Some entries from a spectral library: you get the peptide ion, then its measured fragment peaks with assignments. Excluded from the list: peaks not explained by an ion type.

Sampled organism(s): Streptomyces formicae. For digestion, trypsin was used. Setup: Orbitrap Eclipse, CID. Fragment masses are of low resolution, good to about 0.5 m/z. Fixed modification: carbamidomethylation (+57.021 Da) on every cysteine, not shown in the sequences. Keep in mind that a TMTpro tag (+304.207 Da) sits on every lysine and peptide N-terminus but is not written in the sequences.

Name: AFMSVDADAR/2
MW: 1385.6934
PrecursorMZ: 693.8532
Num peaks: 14
246.07 37 y2
376.38 5 b1
432.20 21 y4
523.40 6 b2
654.31 4 b3
684.96 10 precursor-H2O^2+
840.46 5 b5
864.42 6 y8
955.51 41 b6
956.41 4 b6 13C
1011.43 8 y9
1026.50 4 b7
1141.58 100 b8
1142.59 10 b8 13C
How sure: 0.99

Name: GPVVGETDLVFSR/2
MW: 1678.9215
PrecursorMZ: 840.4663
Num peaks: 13
362.24 23 b1
530.40 11 a3
558.34 36 b3
621.41 96 y5
657.40 48 b4
831.40 22 precursor-H2O^2+
966.49 11 y8
1023.51 66 y9
1059.59 100 b8
1122.54 45 y10
1172.61 11 b9
1271.74 33 b10
1318.75 55 y12
How sure: 0.99

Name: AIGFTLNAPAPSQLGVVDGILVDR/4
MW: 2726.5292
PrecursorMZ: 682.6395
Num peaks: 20
290.17 5 y2
389.20 18 y3
502.30 12 y4
511.31 10 b7^2+
546.26 5 b3
546.85 100 b8^2+
615.44 5 y5
672.42 9 y6
673.61 5 y6 13C
787.52 11 y7
788.45 5 y7 13C
794.46 7 b5
818.47 52 y16^2+
854.44 5 y17^2+
886.57 10 y8
887.50 4 y8 13C
907.56 4 b6
911.48 13 y18^2+
1092.66 9 b8
1093.65 4 b8 13C
How sure: 0.99

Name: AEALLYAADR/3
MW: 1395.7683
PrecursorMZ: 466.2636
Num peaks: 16
298.15 25 y5^2+
354.68 32 y6^2+
361.15 45 y3
362.14 11 y3 13C
401.70 100 b5^2+
432.27 58 y4
483.29 36 b6^2+
518.84 39 b7^2+
554.37 15 b8^2+
576.29 18 b3
595.29 96 y5
596.29 49 y5 13C
689.44 59 b4
690.41 33 b4 13C
708.34 12 y6
802.48 25 b5
How sure: 0.99